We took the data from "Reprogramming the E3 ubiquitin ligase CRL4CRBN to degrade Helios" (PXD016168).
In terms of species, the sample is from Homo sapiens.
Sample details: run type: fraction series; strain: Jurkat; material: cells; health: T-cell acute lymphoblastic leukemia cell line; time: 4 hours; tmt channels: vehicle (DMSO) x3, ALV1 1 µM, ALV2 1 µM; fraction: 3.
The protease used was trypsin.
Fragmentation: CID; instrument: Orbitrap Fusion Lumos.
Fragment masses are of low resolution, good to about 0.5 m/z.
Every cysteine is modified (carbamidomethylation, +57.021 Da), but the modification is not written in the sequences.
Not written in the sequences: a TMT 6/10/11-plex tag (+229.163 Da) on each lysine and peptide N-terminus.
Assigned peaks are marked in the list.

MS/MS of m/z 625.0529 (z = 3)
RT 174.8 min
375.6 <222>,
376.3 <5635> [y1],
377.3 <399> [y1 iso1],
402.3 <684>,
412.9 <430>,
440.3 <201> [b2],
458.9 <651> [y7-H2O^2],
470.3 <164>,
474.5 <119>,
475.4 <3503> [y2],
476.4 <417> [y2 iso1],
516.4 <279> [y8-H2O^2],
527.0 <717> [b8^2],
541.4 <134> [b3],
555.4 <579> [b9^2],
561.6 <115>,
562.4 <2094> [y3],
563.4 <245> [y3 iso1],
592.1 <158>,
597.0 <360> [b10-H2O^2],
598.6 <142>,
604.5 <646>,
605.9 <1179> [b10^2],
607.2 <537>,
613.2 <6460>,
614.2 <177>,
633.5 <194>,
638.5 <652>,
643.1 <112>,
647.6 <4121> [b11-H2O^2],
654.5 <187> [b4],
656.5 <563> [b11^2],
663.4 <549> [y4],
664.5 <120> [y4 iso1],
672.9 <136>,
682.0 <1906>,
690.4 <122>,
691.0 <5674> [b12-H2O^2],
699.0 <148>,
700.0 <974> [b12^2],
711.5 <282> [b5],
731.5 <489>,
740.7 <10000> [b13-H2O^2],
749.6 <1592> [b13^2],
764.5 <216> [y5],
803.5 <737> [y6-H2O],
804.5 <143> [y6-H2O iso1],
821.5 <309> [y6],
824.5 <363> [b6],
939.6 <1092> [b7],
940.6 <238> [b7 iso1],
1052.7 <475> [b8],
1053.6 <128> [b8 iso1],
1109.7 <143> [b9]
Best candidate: PITLGIDLGTTSVK
Est. probability: 0.99
Chemical formula: C79[13C]8H151N17[15N]2O25; Calculated mass: 1872.1338 Da; Share of listed intensity explained: 76%; Cleavages seen: 12 of 13; Protein match: Sedoheptulokinase (SHPK, Q9UHJ6); Protein's organism: Homo sapiens; Observed mass: 1872.137 Da